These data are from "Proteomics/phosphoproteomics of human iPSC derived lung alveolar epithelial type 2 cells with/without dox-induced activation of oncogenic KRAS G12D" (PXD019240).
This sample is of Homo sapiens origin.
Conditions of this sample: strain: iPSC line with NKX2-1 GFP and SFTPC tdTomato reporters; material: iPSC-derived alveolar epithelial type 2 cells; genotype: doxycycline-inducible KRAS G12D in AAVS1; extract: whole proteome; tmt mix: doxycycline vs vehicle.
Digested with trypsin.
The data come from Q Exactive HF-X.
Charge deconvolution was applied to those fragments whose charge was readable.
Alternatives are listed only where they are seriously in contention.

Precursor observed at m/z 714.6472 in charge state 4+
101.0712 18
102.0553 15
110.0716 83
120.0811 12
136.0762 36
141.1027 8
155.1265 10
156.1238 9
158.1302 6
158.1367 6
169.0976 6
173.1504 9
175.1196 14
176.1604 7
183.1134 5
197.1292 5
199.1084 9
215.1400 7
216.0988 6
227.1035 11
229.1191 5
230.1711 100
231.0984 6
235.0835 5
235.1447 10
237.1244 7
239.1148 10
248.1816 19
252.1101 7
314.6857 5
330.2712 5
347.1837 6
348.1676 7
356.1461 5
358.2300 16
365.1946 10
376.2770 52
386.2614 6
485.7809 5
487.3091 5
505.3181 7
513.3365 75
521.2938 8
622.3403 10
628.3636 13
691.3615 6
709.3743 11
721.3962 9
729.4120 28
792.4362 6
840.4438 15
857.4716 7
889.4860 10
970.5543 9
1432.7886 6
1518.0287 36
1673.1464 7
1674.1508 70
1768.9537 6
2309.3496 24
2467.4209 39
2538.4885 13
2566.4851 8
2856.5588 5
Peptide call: LNHTYSQLLK(tmt)ETEVLQTDHK(tmt) (highly likely)
Chemical formula: C121[13C]8H209N31[15N]2O39
Theoretical neutral mass: 2854.5595 Da
Intensity explained: 49%
Bonds covered: 7 of 19
Protein's organism: Homo sapiens
Observed mass: 2854.560 Da
Order taken from the database: L1-H3, T4-V14
Fragment assignments: 101.07 is immonium Q, 102.06 is immonium E, 110.07 is immonium H, 136.08 is immonium Y, 230.17 is cleaved tag, 314.69 is y3++, 347.18 is b3-H2O, 348.17 is b3-NH3, 365.19 is b3, 376.28 is y1, 485.78 is y6++, 513.34 is y2, 628.36 is y3, 729.41 is y4, 840.44 is y5-NH3, 857.47 is y5, 970.55 is y6, 1768.95 is b13-H2O